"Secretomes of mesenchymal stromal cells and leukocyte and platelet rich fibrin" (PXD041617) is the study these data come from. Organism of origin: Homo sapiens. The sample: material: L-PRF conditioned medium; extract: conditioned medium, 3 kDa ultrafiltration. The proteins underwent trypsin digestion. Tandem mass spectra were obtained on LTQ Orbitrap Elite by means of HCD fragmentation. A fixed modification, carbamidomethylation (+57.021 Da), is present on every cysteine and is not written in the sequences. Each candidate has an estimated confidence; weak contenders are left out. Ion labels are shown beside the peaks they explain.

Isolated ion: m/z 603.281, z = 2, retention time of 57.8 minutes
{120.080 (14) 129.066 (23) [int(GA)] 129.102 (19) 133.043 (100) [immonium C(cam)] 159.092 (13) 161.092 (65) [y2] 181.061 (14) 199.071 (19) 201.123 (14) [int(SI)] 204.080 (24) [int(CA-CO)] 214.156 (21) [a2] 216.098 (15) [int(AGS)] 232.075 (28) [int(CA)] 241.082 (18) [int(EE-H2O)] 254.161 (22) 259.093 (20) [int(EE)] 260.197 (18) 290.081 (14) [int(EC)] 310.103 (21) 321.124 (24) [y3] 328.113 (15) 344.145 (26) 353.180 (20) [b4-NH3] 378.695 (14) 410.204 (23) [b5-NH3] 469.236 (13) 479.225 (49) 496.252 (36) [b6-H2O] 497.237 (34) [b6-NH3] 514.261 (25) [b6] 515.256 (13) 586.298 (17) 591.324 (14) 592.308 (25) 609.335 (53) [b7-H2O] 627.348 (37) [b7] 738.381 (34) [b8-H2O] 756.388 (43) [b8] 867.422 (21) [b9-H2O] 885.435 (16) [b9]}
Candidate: QLGAGSIEECAA
Estimated confidence: 0.85
Also possible: something unlisted (prob. 0.15)
Calculated mass: 1204.5394 Da; Intensity explained: 68%; Cleavages seen: 5 of 11; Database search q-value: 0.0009; Protein match: Plasminogen (PLG, P00747); Position in protein: 40-51; Measured neutral mass: 1204.547 Da; Cleavage: one end was not made by the enzyme